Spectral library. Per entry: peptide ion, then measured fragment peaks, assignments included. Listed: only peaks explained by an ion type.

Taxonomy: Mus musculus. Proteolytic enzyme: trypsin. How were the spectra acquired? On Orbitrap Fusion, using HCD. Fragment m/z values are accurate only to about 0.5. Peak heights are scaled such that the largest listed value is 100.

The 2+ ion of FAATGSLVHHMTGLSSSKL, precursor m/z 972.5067
#1 219.0 (int. 23) b2
#2 260.2 (int. 24) y2
#3 290.2 (int. 13) b3
#4 347.2 (int. 14) y3
#5 430.2 (int. 11) b5-18
#6 434.3 (int. 13) y4
#7 521.3 (int. 19) y5
#8 630.4 (int. 12) b7-18
#9 691.5 (int. 15) y7
#10 747.4 (int. 16) b8
#11 792.4 (int. 17) y8
#12 863.7 (int. 51) y17^2+
#13 907.2 (int. 68) b18^2+
#14 963.8 (int. 100) parent-18^2+
#15 1021.6 (int. 25) b10
#16 1022.7 (int. 16) b10 13C
#17 1060.6 (int. 32) y10
#18 1061.5 (int. 15) y10 13C
#19 1152.6 (int. 17) b11
#20 1153.6 (int. 14) b11 13C
#21 1197.6 (int. 37) y11
#22 1198.7 (int. 29) y11 13C
#23 1296.7 (int. 21) y12
#24 1297.7 (int. 11) y12 13C
Certainty: firm, 99%

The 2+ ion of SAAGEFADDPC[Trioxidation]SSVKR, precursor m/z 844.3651
#1 131.1 (int. 9) a2
#2 159.1 (int. 16) b2
#3 175.1 (int. 29) y1
#4 230.1 (int. 11) b3
#5 269.1 (int. 8) b4-18
#6 303.2 (int. 47) y2
#7 388.2 (int. 7) a5
#8 398.2 (int. 13) b5-18
#9 402.4 (int. 8) y3
#10 416.2 (int. 14) b5
#11 489.3 (int. 43) y4
#12 490.4 (int. 16) y4 13C
#13 535.3 (int. 6) a6
#14 545.4 (int. 11) b6-18
#15 563.2 (int. 6) b6
#16 576.4 (int. 27) y5
#17 727.4 (int. 11) y6
#18 824.4 (int. 100) y7
#19 825.4 (int. 47) y7 13C
#20 835.6 (int. 22) parent-18^2+
#21 939.5 (int. 11) y8
#22 1054.5 (int. 15) y9
#23 1055.4 (int. 9) y9 13C
#24 1125.6 (int. 25) y10
#25 1126.5 (int. 14) y10 13C
#26 1272.6 (int. 17) y11
#27 1273.6 (int. 17) y11 13C
Certainty: good, 90%

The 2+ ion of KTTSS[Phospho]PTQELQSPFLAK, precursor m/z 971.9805
#1 129.2 (int. 34) y1-18
#2 147.1 (int. 11) y1
#3 218.2 (int. 21) y2
#4 230.2 (int. 6) b2
#5 331.2 (int. 20) b3 or y3
#6 418.3 (int. 6) b4
#7 487.3 (int. 21) b5-98
#8 488.3 (int. 7) b5-98 13C
#9 575.4 (int. 32) y5
#10 576.4 (int. 11) y5 13C
#11 662.5 (int. 25) y6
#12 684.5 (int. 5) b13-98^2+
#13 714.4 (int. 5) y13-98^2+
#14 790.5 (int. 11) y7
#15 791.5 (int. 5) y7 13C
#16 923.3 (int. 100) parent-98^2+
#17 963.3 (int. 52) parent-18^2+
#18 1032.6 (int. 13) y9
#19 1033.6 (int. 11) y9 13C
#20 1153.5 (int. 6) b10
#21 1160.6 (int. 8) y10
#22 1281.6 (int. 6) b11
#23 1282.5 (int. 5) b11 13C
#24 1358.7 (int. 32) y12
#25 1359.7 (int. 27) y12 13C
Certainty: good, 95%